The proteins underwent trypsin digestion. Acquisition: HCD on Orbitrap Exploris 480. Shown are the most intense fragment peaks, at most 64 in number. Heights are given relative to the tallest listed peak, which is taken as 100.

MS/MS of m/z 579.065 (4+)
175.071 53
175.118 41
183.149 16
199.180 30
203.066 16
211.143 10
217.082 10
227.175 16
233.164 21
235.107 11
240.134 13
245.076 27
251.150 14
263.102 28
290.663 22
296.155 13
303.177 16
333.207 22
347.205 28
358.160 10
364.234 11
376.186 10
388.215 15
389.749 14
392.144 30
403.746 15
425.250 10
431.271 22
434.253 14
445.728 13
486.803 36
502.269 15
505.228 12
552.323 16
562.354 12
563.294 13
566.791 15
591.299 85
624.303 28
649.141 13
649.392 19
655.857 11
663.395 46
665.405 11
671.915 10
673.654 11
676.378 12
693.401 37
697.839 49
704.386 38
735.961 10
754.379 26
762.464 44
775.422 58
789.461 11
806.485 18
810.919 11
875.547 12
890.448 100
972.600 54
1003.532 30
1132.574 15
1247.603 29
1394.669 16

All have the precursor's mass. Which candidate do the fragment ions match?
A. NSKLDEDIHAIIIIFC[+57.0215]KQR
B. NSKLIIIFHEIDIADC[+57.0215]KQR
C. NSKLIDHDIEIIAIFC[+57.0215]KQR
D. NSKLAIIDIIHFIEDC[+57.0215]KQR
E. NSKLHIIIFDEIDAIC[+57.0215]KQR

E, NSKLHIIIFDEIDAIC[+57.0215]KQR.

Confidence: almost certain, 99%
Marked peaks:
m/z 175.12: y1
m/z 199.18: II-28 internal
m/z 217.08: DE-28 internal
m/z 227.18: II internal
m/z 235.11: FD-28 internal
m/z 245.08: DE internal
m/z 251.15: LH internal
m/z 263.10: FD internal
m/z 290.66: b5(2+)
m/z 296.16: y4(2+)
m/z 303.18: y2
m/z 347.21: b6(2+)
m/z 358.16: DEI internal
m/z 364.23: LHI internal
m/z 376.19: IFD internal
m/z 388.22: y6(2+)
m/z 392.14: FDE internal
m/z 403.75: b7(2+)
m/z 425.25: b4-18
m/z 431.27: y3
m/z 445.73: y7(2+)
m/z 502.27: y8(2+)
m/z 505.23: IFDE internal
m/z 563.29: b5-17
m/z 566.79: y9(2+)
m/z 591.30: y4
m/z 624.30: y10(2+)
m/z 655.86: b11(2+)
m/z 665.41: a6
m/z 676.38: b6-17
m/z 693.40: b6
m/z 697.84: y11(2+)
m/z 704.39: y5
m/z 754.38: y12(2+)
m/z 775.42: y6
m/z 789.46: b7-17
m/z 806.49: b7
m/z 810.92: y13(2+)
m/z 890.45: y7
m/z 1003.53: y8
m/z 1132.57: y9
m/z 1247.60: y10
m/z 1394.67: y11